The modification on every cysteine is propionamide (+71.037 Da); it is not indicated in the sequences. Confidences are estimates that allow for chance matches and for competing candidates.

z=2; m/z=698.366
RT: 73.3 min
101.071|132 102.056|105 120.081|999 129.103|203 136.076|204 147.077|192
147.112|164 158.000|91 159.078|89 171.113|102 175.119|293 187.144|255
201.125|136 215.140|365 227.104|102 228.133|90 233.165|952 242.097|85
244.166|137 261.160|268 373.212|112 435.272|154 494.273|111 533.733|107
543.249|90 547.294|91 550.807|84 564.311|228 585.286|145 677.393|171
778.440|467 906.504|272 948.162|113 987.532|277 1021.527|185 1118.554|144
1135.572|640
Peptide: FLNDQTLEFLR
Reliability: 0.99
Theoretical neutral mass: 1394.7194 Da | Cleavages seen: 8 of 10 | Organism: Bos taurus | Neutral mass: 1394.717 Da
Ions assigned: Q immonium (101.071), E immonium (102.056), F immonium (120.081), y1 (175.119), internal-TL-CO (187.144), internal-TL (215.140), internal-LN (228.133), a2 (233.165), b2 (261.160), y3 (435.272), y4-NH3 (547.294), y4 (564.311), y5 (677.393), y6 (778.440), y7 (906.504), y8 (1021.527), y9-NH3 (1118.554), y9 (1135.572)

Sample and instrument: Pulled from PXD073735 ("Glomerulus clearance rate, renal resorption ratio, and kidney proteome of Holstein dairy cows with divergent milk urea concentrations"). Source organism: Bos taurus. Conditions of this sample: strain: German Holstein; material: kidney cortex and medulla; medium: total mixed ration, 15% crude protein. The sample was digested using trypsin. Run on Q Exactive HF.